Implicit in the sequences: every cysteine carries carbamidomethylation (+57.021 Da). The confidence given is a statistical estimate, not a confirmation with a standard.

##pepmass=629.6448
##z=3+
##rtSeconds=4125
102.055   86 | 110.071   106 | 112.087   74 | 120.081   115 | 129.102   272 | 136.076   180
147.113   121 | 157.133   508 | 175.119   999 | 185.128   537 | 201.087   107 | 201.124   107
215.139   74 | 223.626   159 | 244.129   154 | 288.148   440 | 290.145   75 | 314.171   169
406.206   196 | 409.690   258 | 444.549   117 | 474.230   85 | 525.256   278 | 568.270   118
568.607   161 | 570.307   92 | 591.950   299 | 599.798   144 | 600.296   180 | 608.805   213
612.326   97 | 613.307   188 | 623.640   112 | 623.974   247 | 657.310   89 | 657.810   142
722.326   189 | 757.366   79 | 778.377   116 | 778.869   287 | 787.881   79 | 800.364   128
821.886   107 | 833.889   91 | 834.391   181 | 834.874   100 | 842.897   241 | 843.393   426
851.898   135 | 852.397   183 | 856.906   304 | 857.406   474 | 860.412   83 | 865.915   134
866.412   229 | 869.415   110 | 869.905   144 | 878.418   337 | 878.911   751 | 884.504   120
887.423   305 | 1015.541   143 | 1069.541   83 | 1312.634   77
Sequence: IAELEDRLENEERDR
Estimated probability: 99%
Also possible: -
PTMs: none; Chemical formula: C76H127N25O31; Explained intensity: 73%; Bonds covered: 9 of 14; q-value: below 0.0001; Protein's organism: Mus musculus; Observed mass: 1885.913 Da; Residues the ladder does not order: L4-D6, R7-E9, N10-E11
Identified fragments: y1 175.119, y2 290.145, y3++ 223.626, y4++ 288.148, y6++ 409.690, y9++ 608.805, y12+++ 525.256, y13++ 851.898, y13+++ 568.270, y14++ 887.423, y14+++ 591.950, b2 185.128, b3 314.171, b9 1069.541, b11 1312.634, b14++ 856.906, y6-H2O 800.364, y9-H2O++ 599.798, y9-NH3++ 600.296, y10-H2O++ 657.310, y10-NH3++ 657.810, y11-NH3++ 722.326, y12-H2O++ 778.377, y12-NH3++ 778.869, y13-H2O++ 842.897, y13-NH3++ 843.393, y14-H2O++ 878.418, y14-NH3++ 878.911, a2 157.133, p-H2O+++ 623.640, p-NH3+++ 623.974, AE internal 201.087, Imm-E 102.055, Imm-R-NH3 112.087, y13+++ isotope 568.607, y13++ isotope 852.397, b14++ isotope 857.406

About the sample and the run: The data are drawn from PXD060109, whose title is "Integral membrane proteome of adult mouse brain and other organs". Sample origin: Mus musculus. Sample details: genotype: wild type; material: kidney; extract: integral membrane fraction (carbonate-extracted); time: adult. For digestion, trypsin was used.